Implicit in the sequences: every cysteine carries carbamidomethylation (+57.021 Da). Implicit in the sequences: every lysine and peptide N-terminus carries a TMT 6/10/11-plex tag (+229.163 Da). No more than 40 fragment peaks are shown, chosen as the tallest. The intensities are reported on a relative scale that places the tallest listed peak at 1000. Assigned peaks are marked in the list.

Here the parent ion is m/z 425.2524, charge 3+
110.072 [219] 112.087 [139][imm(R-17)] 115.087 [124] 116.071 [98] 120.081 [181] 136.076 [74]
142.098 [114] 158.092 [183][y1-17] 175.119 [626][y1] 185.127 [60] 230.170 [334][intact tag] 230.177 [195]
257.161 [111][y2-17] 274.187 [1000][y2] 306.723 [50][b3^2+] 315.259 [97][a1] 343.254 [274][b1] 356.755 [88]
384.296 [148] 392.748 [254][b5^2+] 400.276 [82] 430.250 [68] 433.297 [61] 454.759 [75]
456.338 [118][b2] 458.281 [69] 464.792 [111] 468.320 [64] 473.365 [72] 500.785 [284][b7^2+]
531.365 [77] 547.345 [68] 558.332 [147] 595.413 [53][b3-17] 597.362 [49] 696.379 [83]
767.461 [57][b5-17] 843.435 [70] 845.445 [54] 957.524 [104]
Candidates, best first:
* LLRGDTDVR - firm, 99%
Calculated monoisotopic mass: 1272.7353 Da | Share of listed intensity explained: 58% | Cleavages seen: 6 of 8 | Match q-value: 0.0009 | Protein: Kunitz-type protease inhibitor 1 (SPINT1, O43278) | Location: 191-199 | Neutral mass: 1272.735 Da | Residues whose order the peaks leave open: G4-D5, T6-D7

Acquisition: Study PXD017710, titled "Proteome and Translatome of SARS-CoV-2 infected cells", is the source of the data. Origin (species): Homo sapiens. Sample details: run type: fraction series; material: cells; fraction: 4. The digestion used trypsin. Which instrument and fragmentation? Q Exactive HF and HCD.